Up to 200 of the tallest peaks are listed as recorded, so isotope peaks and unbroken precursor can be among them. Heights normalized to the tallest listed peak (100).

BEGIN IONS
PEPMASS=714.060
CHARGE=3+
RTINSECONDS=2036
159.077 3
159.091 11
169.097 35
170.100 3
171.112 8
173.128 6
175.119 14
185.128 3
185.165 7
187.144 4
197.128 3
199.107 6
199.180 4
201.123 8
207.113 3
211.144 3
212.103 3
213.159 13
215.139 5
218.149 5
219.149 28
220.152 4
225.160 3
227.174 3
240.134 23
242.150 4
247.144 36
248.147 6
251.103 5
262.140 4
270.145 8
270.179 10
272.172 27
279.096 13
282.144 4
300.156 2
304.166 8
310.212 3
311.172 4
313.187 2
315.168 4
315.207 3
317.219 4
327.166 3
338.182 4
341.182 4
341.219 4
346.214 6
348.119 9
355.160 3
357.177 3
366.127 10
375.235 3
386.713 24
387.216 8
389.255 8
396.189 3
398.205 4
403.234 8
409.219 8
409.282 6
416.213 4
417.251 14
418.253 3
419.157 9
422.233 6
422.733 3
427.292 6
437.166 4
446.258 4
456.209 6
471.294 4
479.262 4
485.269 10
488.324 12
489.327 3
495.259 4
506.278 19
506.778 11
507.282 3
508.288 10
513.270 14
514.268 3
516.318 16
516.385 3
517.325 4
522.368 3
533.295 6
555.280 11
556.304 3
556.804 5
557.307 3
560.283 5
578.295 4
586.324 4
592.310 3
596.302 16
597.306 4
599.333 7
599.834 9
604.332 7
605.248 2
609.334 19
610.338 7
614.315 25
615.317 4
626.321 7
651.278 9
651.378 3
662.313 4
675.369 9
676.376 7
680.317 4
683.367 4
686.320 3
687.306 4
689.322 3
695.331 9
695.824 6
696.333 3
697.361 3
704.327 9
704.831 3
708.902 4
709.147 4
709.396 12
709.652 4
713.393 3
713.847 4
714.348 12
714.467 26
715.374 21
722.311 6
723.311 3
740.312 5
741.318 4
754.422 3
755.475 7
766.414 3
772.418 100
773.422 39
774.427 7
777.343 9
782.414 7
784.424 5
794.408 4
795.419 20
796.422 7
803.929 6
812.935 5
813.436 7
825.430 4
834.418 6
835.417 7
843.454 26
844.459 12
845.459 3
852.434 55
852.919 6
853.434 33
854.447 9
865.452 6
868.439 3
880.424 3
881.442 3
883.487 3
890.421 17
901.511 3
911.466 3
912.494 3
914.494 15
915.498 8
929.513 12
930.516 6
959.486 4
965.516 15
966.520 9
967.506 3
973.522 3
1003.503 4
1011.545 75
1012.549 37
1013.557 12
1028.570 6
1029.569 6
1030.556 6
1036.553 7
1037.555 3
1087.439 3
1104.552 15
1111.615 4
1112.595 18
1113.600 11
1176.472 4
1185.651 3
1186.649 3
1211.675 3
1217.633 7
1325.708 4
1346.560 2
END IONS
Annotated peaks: no ion series assigned
Hits: none found

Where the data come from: Taxonomy: Nicotiana benthamiana. Sample conditions: material: leaf; treatment: biotin labelling; time: 30 min; extract: streptavidin enrichment of biotinylated proteins. Digestion protease: trypsin. Instrument used: Q Exactive. Fragmentation used: HCD.